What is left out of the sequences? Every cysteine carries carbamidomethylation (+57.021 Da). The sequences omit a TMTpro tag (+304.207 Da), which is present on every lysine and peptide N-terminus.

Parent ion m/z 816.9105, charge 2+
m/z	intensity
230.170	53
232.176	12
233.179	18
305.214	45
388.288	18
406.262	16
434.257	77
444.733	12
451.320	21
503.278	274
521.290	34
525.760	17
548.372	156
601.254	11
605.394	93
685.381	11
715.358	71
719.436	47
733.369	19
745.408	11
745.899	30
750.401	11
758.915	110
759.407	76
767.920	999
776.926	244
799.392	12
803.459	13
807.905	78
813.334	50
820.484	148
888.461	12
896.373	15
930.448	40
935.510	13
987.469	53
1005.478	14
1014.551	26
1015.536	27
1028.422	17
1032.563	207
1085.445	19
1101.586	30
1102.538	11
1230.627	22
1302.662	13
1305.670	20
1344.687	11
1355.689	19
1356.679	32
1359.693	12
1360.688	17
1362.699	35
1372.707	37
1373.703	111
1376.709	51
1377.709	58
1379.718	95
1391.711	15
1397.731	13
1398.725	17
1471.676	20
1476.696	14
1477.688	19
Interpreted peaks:
m/z 451.320: y1
m/z 548.372: y2
m/z 605.394: y3
m/z 719.436: y4
m/z 820.484: y5
m/z 935.510: y6
m/z 1032.563: y7
m/z 434.257: b1
m/z 601.254: b2
m/z 813.334: b4
m/z 1028.422: b6
m/z 1085.445: b7
m/z 803.459: y5-NH3
m/z 1014.551: y7-H2O
m/z 1015.536: y7-NH3
m/z 1101.586: y8-H3PO4
m/z 503.278: b2-H3PO4
m/z 715.358: b4-H3PO4
m/z 896.373: b5-H2O
m/z 930.448: b6-H3PO4
m/z 987.469: b7-H3PO4
m/z 406.262: a1
m/z 767.920: prec-H3PO4²⁺
m/z 807.905: prec-H2O²⁺
m/z 305.214: cleaved tag
Top hit: ES(ph)PDTNGPK, near certain, 99%
Mods: phosphorylation on S2 | Formula: C54[13C]14H112N13[15N]4O26P | Precursor mass error: +0.7 ppm | Matched intensity: 65% | Protein match: A-kinase anchor protein 12 (AKAP12, Q02952) | Position in protein: 1726-1734 | Measured neutral mass: 1631.806 Da

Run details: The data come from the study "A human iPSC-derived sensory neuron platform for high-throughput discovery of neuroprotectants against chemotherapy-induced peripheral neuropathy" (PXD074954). Species: Homo sapiens. Experimental condition: run type: fraction series; extract: Fe-NTA phosphopeptide enrichment; fraction: 9. The enzyme used for digestion was trypsin. Precursors were fragmented using HCD; instrument: Orbitrap Ascend.